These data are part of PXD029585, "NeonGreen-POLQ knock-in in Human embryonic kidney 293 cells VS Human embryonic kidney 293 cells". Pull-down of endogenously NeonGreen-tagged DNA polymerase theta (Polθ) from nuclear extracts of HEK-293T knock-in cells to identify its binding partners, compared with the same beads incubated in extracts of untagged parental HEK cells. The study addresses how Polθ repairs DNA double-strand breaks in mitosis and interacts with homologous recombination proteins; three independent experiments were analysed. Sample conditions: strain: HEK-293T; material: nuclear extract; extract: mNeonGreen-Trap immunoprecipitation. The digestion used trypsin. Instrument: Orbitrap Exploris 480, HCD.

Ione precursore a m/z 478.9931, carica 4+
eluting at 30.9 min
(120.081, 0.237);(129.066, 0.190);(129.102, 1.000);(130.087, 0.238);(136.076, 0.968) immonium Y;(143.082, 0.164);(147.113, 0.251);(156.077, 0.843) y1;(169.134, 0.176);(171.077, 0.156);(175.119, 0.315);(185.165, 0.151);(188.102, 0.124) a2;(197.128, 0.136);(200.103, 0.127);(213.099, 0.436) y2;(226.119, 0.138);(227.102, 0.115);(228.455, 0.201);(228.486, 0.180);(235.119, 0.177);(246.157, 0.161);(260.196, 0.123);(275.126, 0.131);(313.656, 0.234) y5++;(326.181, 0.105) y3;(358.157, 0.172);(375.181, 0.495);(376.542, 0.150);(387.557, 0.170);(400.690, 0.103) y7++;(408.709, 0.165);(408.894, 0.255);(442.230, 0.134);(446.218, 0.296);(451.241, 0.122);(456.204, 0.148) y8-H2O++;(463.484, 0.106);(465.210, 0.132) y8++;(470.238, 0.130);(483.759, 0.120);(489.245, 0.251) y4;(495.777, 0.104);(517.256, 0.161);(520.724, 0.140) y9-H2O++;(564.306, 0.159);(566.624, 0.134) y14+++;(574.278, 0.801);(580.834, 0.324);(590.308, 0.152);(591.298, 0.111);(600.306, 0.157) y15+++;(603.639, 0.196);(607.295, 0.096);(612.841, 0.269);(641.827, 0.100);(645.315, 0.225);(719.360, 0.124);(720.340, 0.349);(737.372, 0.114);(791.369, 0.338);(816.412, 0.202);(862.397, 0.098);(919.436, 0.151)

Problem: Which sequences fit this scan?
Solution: NTLRLEKEESSHYIGH (0.99)
Probably mixed in: TGRFEEAAGAAPCR/3 at m/z 479.23, with y1 (175.119); y3 (375.181); y4 (446.218); y5 (517.256); y6 (574.278); y7 (645.315); b7 (791.369)